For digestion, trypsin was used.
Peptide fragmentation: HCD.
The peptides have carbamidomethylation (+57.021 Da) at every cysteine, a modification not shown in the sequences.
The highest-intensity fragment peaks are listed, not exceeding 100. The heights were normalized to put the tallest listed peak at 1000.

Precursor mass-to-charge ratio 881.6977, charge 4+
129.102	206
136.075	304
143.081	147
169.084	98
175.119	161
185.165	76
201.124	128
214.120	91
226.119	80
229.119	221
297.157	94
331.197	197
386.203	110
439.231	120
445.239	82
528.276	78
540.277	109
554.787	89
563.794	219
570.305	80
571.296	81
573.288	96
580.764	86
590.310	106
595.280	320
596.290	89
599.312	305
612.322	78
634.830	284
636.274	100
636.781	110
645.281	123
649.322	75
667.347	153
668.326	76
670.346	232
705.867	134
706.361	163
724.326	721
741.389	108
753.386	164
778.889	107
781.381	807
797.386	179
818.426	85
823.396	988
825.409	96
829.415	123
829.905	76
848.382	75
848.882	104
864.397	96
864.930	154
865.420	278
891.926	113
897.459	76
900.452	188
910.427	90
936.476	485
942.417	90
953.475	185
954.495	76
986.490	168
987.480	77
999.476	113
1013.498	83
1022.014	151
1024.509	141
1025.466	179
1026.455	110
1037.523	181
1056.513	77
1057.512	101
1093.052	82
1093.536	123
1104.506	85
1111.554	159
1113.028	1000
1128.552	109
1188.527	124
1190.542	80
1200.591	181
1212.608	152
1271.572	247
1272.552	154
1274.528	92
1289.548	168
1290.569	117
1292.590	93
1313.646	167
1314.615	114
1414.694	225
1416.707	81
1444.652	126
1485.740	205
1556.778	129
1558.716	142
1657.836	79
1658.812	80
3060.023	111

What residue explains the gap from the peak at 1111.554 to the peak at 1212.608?
The step is 101.054; threonine (T) has residue mass 101.048 and matches it.

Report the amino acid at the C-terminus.
The residue is lysine (K).

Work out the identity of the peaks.
y3 331.197
y4 445.239
y5 573.288
y7 797.386
y9 953.475
y10 1024.509
y11 1111.554
y12 1212.608
y13 1313.646
y14 1414.694
y15 1485.740
y16 1556.778
y16^2 778.889
y17 1657.836
y17^2 829.415
y18^2 864.930
y19^2 900.452
y21^2 986.490
y22^2 1022.014
y23^2 1057.512
y24^2 1093.052
y25^2 1128.552
b10^2 528.276
b11^2 563.794
b12^2 599.312
b13^2 634.830
b14^2 670.346
b15^2 705.867
b16^2 741.389
y1-H2O 129.102
y4-H2O^2 214.120
y11-H2O 1093.536
y19-NH3^2 891.926
y22-NH3^2 1013.498
b10-H2O 1037.523
b11-H2O^2 554.787
b12-H2O^2 590.310
b18-H2O^2 818.426

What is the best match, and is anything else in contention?
EKLAQQQASAAAAAAAATAAATAATTTSAGVSHQNPSK
Match confidence: near certain, 99%

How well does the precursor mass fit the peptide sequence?
Expected m/z 881.6988; deviation -1.3 ppm.